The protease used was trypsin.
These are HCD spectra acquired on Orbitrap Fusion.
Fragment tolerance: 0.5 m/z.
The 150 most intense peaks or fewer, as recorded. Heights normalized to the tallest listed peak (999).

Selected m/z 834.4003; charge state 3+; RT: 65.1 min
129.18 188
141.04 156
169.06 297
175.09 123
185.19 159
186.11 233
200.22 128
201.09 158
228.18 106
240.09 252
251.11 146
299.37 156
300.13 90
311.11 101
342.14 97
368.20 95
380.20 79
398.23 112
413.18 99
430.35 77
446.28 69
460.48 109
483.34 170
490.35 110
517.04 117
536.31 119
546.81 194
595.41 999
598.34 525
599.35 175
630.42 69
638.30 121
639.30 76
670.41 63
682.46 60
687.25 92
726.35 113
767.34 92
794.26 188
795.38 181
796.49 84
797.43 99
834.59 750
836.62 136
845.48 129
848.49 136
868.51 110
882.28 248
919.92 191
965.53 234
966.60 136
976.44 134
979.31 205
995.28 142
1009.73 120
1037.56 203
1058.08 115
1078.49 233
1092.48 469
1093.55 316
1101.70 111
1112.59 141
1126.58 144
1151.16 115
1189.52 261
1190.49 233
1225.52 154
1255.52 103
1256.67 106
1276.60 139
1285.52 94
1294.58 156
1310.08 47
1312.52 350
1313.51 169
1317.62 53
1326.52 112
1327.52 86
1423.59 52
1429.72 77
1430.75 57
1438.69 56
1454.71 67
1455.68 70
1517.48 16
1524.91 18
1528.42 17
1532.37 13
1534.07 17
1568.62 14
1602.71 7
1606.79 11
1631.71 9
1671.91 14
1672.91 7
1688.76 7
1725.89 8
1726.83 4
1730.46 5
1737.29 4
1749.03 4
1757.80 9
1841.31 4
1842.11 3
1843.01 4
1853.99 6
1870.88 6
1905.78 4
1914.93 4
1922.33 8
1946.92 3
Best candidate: VDYDRAQMVFSPPLSGSDTYPR
Chance of being right: 0.99
Could also be: none close
PTMs: none
Chemical formula: C110H165N29O36S
Theoretical neutral mass: 2500.1693 Da
Intensity explained: 35%
Source protein: Serine/threonine-protein kinase PAK 5 (Pak5, Q8C015)
Observed mass: 2500.179 Da
Order taken from the database: V1-D4, R5-M8, L14-S15, G16-D18, T19-P21
Explained peaks: 175.09 y1, 398.23 y7^2, 490.35 b8^2, 536.31 y4, 546.81 y10^2, 595.41 y11^2, 670.41 y18^3, 882.28 y8 or b16^2, 979.31 b8, 995.28 y9, 1078.49 b9, 1092.48 y10, 1093.55 y10 iso1, 1189.52 y11, 1190.49 y11 iso1, 1225.52 b10, 1276.60 y12, 1294.58 b11-18, 1312.52 b11, 1313.51 b11 iso1, 1423.59 y13